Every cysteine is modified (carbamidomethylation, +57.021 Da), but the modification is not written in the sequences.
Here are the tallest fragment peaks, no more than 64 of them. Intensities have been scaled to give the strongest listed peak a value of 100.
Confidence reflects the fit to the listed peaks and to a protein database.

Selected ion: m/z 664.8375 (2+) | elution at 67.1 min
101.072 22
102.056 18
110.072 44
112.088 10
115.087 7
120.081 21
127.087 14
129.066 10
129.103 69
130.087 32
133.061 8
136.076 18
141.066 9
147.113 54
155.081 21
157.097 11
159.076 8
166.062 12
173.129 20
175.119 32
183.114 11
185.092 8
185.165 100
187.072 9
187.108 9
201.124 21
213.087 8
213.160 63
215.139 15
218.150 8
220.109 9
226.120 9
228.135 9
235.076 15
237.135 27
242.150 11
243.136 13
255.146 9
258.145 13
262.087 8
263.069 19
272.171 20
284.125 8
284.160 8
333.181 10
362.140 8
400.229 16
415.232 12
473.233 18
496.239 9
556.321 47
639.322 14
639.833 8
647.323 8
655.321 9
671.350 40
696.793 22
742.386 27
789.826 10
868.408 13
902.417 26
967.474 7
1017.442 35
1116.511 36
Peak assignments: 175.12 = y1 +R, 272.17 = y2 +P, 400.23 = y4 +GA, 556.32 = y6 +GV, 671.35 = y7 +N[+0.9840], 742.39 = y8 +A, 902.42 = y9 +C, 1017.44 = y10 +D, 1116.51 = y11 +V, 213.16 = b2 +VI, 255.15 = y2-NH3, 185.17 = a2, 226.12 = GAP internal, 228.14 = VGA internal, 112.09 = immonium R-NH3
Hits:
  VIVDCAN[+0.9840]GVGAPR, probability 99%
Modified residues: deamidation on N7; Calculated monoisotopic mass: 1327.6554 Da; Precursor mass error: +3.8 ppm; Share of listed intensity explained: 39%; Cleavages seen: 9 of 12; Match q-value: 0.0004; Protein: Phosphoacetylglucosamine mutase (pgm-3, Q19680); Location: 218-230; Organism: Caenorhabditis elegans

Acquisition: Species in the dataset: Caenorhabditis elegans and Homo sapiens. The peptides result from digestion with trypsin. Spectra were recorded on Q Exactive HF using HCD fragmentation.